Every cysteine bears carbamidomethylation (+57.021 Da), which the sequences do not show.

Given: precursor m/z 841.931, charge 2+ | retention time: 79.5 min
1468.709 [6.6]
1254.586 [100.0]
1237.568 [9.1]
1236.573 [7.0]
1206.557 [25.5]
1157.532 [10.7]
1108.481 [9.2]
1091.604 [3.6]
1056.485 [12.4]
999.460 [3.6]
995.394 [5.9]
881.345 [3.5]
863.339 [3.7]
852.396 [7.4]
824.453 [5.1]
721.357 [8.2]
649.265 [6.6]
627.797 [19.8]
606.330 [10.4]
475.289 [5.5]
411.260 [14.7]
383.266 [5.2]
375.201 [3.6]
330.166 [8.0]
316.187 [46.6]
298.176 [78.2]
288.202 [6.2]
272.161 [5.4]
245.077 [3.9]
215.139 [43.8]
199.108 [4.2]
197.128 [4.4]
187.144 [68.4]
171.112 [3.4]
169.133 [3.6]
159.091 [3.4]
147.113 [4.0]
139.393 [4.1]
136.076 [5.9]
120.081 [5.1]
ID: TITIPTGFMDMTNIK
Reliability: 0.99
Modifications: none
Formula: C74H123N17O23S2
Protein: Uncharacterized protein (PBR_1497, D8DTR3)
Residues: 899-913
Measured neutral mass: 1681.847 Da
Ion assignments:
y1	147.113
y4	475.289
y5	606.330
y6	721.357
y7	852.396
y8	999.460
y9	1056.485
y10	1157.532
y11	1254.586
y11^2+	627.797
y13	1468.709
b2	215.139
b3	316.187
y11-H2O	1236.573
y11-NH3	1237.568
b2-H2O	197.128
b3-H2O	298.176
b4-H2O	411.260
a2	187.144
int(PT-CO)	171.112
int(PT)	199.108
int(PTGFMD)	649.265
Imm-F	120.081

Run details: Taxon: Segatella baroniae B14. Sample conditions: strain: B14; material: cells; medium: M2-B. Digested with trypsin. Data were collected with HCD fragmentation on Q Exactive HF.